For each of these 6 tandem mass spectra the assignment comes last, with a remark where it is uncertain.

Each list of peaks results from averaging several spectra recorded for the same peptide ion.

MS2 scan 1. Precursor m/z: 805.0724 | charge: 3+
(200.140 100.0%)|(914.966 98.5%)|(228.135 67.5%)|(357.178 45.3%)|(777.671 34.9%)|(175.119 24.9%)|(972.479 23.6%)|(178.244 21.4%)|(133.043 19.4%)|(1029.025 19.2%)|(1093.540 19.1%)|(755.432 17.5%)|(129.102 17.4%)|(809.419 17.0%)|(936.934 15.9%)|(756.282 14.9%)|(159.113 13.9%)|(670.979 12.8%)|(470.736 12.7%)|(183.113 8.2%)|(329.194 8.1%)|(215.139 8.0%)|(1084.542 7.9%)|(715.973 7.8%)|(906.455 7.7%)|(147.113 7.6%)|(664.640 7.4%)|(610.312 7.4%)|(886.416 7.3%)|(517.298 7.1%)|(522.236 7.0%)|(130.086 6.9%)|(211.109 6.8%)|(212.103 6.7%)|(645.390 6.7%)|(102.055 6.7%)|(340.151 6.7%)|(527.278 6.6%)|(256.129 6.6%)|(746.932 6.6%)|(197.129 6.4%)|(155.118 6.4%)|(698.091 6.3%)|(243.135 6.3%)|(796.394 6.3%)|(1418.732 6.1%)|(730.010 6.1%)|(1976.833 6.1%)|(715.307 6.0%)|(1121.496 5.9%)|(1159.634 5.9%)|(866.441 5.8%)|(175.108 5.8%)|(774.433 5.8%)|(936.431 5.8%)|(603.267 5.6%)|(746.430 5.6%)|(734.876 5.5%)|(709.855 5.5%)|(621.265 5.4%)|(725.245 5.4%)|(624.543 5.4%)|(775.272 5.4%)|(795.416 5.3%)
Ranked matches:
* NLEIDPNAQC(+57.02)VKQEEKEQIK 99%
Modifications: carbamidomethylation on C10
Fragment annotation:
* 102.055 = immonium E
* 129.102 = y1-H2O
* 130.086 = y1-NH3
* 133.043 = immonium C(cam)
* 147.113 = y1
* 200.140 = a2
* 211.109 = b2-NH3
* 212.103 = internal-PN
* 215.139 = internal-LE-CO
* 228.135 = b2
* 243.135 = internal-LE
* 340.151 = b3-NH3
* 357.178 = b3
* 517.298 = y4
* 645.390 = y5
* 774.433 = y6
* 809.419 = y13^2+
* 866.441 = y14^2+
* 906.455 = y15-NH3^2+
* 914.966 = y15^2+
* 972.479 = y16^2+
* 1029.025 = y17^2+
* 1084.542 = y18-H2O^2+
* 1093.540 = y18^2+
* 1159.634 = y9
* 1418.732 = y11

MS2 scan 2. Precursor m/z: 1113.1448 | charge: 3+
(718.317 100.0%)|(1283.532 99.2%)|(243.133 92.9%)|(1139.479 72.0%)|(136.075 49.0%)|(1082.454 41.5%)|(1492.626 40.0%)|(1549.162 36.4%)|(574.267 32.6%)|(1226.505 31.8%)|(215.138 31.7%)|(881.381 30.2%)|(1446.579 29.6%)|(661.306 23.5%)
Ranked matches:
* HTTISGGGSRGGGGGGYGSGGSSYGSGGGSYGSGGGGGGGR 60%
Fragment annotation:
* 136.075 = immonium Y
* 215.138 = internal-TI
* 574.267 = y8
* 661.306 = y9
* 718.317 = y10
* 881.381 = y11
* 1082.454 = y14
* 1139.479 = y15
* 1226.505 = y16
* 1283.532 = y17
* 1446.579 = y18

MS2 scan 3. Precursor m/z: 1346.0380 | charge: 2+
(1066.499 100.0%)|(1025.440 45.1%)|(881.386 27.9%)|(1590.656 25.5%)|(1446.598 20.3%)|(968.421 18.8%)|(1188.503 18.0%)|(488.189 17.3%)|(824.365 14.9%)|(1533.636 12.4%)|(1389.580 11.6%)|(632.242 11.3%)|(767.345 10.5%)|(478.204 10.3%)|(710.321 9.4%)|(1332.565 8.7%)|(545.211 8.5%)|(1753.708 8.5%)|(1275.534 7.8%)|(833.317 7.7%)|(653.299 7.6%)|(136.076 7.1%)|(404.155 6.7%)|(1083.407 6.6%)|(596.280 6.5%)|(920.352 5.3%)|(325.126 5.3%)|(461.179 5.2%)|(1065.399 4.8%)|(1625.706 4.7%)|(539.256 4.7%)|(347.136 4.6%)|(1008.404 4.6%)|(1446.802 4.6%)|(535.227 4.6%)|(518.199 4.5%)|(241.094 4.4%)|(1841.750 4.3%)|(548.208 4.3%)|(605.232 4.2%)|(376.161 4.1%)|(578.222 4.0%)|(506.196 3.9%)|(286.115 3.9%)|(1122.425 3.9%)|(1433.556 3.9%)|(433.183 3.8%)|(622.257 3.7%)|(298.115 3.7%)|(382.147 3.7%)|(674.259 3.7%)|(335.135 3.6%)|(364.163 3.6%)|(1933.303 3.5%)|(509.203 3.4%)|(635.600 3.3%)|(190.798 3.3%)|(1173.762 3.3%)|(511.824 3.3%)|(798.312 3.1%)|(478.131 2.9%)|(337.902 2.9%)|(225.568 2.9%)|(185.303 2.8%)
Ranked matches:
* GGGGGGYGSGGSSYGSGGGSYGSGGGGGGGRGSY 99%
Modifications: none
From protein: Keratin, type II cytoskeletal 1 (KRT1, P04264)
Fragment annotation:
* 136.076 = immonium Y
* 286.115 = b5
* 325.126 = b6-H2O
* 335.135 = internal-GGGY
* 478.204 = a7
* 488.189 = b7-H2O
* 506.196 = b7
* 539.256 = y5
* 545.211 = b8-H2O
* 596.280 = y6
* 632.242 = b9-H2O
* 653.299 = y7
* 710.321 = y8
* 767.345 = y9
* 824.365 = y10
* 833.317 = b12-H2O
* 881.386 = y11
* 920.352 = b13-H2O
* 968.421 = y12
* 1008.404 = y13-NH3
* 1025.440 = y13
* 1083.407 = b14-H2O
* 1188.503 = y14
* 1275.534 = y15
* 1332.565 = y16
* 1389.580 = y17
* 1446.598 = y18
* 1533.636 = y19
* 1590.656 = y20
* 1753.708 = y21

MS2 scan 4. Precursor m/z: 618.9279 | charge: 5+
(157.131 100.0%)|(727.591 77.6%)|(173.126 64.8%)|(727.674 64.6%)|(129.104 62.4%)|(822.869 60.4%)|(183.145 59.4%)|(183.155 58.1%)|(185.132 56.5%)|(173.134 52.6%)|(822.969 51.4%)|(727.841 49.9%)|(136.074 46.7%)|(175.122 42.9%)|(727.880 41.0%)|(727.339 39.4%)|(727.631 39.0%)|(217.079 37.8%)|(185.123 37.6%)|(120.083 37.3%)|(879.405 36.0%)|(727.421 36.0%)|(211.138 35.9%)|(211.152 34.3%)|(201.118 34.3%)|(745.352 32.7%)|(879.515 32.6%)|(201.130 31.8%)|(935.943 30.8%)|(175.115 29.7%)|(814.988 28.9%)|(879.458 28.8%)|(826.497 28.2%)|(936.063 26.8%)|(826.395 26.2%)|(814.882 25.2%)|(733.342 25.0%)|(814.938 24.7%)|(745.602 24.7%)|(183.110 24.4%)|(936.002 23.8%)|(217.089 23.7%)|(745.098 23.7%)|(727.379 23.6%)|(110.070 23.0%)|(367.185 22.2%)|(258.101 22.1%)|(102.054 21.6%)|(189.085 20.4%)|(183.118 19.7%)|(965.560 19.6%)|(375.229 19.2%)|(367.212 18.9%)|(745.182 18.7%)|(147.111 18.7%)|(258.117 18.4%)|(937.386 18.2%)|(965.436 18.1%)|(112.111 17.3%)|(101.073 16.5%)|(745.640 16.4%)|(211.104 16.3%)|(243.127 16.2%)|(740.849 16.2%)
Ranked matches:
* LASELNHVQEVLEGYKKKYEEEVSLR 60%
Fragment annotation:
* 101.073 = immonium Q
* 102.054 = immonium E
* 110.070 = immonium H
* 136.074 = immonium Y
* 157.131 = a2
* 175.122 = y1
* 185.132 = b2
* 375.229 = y3
* 814.938 = y13^2+
* 879.458 = y14^2+
* 936.002 = y15^2+

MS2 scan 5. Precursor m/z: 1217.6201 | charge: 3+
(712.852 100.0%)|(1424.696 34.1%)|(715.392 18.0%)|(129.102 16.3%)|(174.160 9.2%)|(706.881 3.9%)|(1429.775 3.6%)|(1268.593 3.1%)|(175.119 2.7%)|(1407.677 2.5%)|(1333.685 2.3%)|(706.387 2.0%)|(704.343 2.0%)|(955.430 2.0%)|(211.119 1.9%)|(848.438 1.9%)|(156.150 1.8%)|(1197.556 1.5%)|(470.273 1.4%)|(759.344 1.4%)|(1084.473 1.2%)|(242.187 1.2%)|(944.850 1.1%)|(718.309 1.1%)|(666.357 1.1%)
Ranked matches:
* RADLERQNQEYQVLLDVRARLEC(+57.02)EINTYR 60%
Fragment annotation:
* 175.119 = y1
* 211.119 = b2-NH3
* 470.273 = internal-ARLE
* 666.357 = y5
* 704.343 = y11-NH3^2+
* 712.852 = y11^2+
* 955.430 = y7
* 1084.473 = y8
* 1197.556 = y9
* 1407.677 = y11-NH3
* 1424.696 = y11

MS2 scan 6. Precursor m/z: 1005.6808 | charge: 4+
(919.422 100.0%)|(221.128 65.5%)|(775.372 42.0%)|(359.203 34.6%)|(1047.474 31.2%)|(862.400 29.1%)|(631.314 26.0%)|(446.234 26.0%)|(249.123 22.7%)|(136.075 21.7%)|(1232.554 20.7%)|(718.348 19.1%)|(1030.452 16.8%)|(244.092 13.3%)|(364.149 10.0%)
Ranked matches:
* SC(+57.02)GQHGATSGQSSSHGQHGSGSSQSSRYGQQGSGSGQSPSR 60%
Fragment annotation:
* 136.075 = immonium Y
* 359.203 = y3
* 446.234 = y4
* 631.314 = y6
* 718.348 = y7
* 775.372 = y8
* 862.400 = y9
* 919.422 = y10
* 1030.452 = y11-NH3
* 1047.474 = y11
* 1232.554 = y13

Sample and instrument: The material is from Homo sapiens. Fragmentation type: HCD.